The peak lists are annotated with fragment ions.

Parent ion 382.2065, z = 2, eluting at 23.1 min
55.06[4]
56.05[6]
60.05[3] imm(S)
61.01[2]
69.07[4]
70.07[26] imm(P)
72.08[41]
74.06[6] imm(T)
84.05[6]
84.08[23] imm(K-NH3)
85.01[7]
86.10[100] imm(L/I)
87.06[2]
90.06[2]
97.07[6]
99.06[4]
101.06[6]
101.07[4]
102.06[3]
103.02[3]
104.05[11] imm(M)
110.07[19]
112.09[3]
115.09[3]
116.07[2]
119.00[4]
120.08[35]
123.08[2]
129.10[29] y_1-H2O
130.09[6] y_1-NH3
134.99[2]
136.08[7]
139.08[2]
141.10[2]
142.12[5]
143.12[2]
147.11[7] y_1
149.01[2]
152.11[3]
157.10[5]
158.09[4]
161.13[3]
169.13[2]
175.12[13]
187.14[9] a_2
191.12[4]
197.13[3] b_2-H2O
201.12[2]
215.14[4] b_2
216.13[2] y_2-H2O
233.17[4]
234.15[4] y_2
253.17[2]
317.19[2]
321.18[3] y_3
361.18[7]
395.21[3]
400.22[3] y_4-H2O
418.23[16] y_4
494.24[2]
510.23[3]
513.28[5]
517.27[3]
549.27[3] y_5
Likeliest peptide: LTMPSSK, 99%
Mods: none | Calculated monoisotopic mass: 762.3946 Da | Explained intensity: 50% | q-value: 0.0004

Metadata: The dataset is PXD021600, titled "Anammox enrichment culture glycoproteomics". The study's record names Candidatus Kuenenia stuttgartensis and Candidatus Brocadia sapporoensis. Recorded for this sample: material: enrichment culture biomass. For digestion, trypsin was used. Peptides were fragmented with HCD and the spectra were recorded on Q Exactive.